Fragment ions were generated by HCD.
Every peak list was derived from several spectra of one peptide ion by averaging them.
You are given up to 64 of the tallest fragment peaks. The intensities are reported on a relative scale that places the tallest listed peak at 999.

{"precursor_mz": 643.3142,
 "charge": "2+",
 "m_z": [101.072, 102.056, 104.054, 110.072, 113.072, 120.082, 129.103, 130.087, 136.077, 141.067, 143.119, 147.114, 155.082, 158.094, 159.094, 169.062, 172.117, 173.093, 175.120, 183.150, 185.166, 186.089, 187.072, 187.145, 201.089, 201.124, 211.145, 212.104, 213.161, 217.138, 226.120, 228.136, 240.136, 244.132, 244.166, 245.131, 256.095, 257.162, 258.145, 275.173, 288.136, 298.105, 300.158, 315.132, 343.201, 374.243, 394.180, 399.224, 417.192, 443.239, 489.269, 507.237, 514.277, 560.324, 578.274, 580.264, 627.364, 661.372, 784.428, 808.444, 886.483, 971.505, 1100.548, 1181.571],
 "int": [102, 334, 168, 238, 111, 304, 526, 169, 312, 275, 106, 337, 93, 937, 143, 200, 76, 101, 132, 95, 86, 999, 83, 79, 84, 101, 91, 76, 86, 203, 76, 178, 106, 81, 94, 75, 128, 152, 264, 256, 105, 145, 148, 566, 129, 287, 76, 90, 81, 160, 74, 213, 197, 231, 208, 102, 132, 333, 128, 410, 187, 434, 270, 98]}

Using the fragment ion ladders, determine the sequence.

Converting the precursor at m/z 643.3142 (2+) to neutral mass gives 1284.614 Da.

The y-ion series, read from the C-terminus, with a start of 19.018 (water plus a proton):
y1 147.114: +128.096 = K
y2 275.173: +128.059 = Q
y3 374.243: +99.070 = V
y4 560.324: +186.081 = W
y5 661.372: +101.048 = T
y6 808.444: +147.072 = F
y7 971.505: +163.061 = Y
y8 1100.548: +129.043 = E
From the last y ion to the whole peptide (MH+): 185.07 = a mass that would fit A + N, or G + Q

b series, read from the N-terminus, beginning at a proton (1.007):
b2 186.089: +185.082 = a mass that would fit A + N, or G + Q
b3 315.132: +129.043 = E

Together the steps give <gap 185.082>EYFTWVQK, with each open stretch written as its mass.

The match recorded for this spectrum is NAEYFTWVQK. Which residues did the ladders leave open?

NA weighs 185.080, for the gap of 185.082.
Its calculated mass is 1284.614 Da, and the precursor gives 1284.614.

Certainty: 99%
Matched peaks:
* 147.114 = y1+
* 275.173 = y2+
* 374.243 = y3+
* 560.324 = y4+
* 661.372 = y5+
* 808.444 = y6+
* 971.505 = y7+
* 1100.548 = y8+
* 186.089 = b2+
* 315.132 = b3+
* 129.103 = y1-H2O+
* 130.087 = y1-NH3+
* 257.162 = y2-H2O+
* 258.145 = y2-NH3+
* 169.062 = b2-NH3+
* 298.105 = b3-NH3+
* 158.094 = a2+
* 173.093 = int AE-CO
* 201.089 = int AE
* 228.136 = int VQ
* 288.136 = int TW
* 101.072 = Imm-Q
* 102.056 = Imm-E
* 120.082 = Imm-F
* 136.077 = Imm-Y
* 159.094 = Imm-W